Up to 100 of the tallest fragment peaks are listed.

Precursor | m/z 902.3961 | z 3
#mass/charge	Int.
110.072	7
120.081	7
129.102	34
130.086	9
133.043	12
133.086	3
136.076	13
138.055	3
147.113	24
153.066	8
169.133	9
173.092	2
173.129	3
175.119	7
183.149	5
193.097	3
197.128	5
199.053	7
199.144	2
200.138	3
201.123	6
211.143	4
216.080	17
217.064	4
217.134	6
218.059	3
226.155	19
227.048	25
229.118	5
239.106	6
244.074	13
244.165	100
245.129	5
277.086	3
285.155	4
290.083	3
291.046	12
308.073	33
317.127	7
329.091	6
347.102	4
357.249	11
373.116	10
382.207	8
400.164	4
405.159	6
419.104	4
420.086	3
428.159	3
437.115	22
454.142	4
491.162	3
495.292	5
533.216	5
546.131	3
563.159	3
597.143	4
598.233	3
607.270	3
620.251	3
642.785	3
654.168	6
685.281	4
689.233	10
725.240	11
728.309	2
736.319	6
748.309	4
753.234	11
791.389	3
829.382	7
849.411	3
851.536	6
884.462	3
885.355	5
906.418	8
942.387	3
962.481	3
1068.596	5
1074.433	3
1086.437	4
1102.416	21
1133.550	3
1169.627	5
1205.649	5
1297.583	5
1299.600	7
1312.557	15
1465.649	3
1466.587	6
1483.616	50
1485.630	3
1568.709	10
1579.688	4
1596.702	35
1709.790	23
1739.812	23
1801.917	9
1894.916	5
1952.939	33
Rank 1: C(cam)M(ox)EC(cam)GVPFC(cam)QSQHGC(cam)PLGNIIPK
Posterior probability: 0.99
Modified residues: carbamidomethylation on C1, oxidation on M2, carbamidomethylation on C4, carbamidomethylation on C9 and carbamidomethylation on C15; Calculated monoisotopic mass: 2704.1688 Da; Backbone bonds with an ion: 10 of 22; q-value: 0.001; Residues whose order the peaks leave open: C1-M2, P7-Q12, H13-C15, P16-I20
Ion assignments:
- y1, 147.113
- y2, 244.165
- y3, 357.249
- y8, 851.536
- y11, 1205.649
- y17, 1952.939
- b2, 308.073
- b3, 437.115
- b4, 597.143
- b5, 654.168
- b6, 753.234
- y1-H2O, 129.102
- y1-NH3, 130.086
- y2-H2O, 226.155
- b2-CH4SO, 244.074
- b3-CH4SO, 373.116
- b3-H2O, 419.104
- b6-CH4SO, 689.233
- a1, 133.043
- a6, 725.240
- internal-LGN, 285.155
- internal-C(cam)GV, 317.127
- internal-EC(cam)G-H2O, 329.091
- internal-EC(cam)G, 347.102
- internal-PLGN, 382.207
- internal-PFC(cam), 405.159
- internal-PLGNI, 495.292
- internal-PFC(cam)Q, 533.216
- internal-PFC(cam)QS, 620.251
- internal-PFC(cam)QSQ, 748.309
- imm. H, 110.072
- imm. F, 120.081

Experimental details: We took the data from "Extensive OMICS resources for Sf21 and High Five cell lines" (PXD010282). Organisms in this study: Spodoptera frugiperda and Trichoplusia ni. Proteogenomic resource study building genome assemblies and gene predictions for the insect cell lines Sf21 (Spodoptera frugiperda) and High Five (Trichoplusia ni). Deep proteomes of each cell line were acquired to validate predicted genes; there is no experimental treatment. Experimental condition: strain: Sf21; material: cells; extract: tryptic peptides, high pH reversed-phase prefractionated; method: MaxQuant Andromeda peak list, HCD FTMS. The protein sample was treated with trypsin for digestion. Where isotope peaks gave a fragment's charge, it was converted to its singly charged m/z.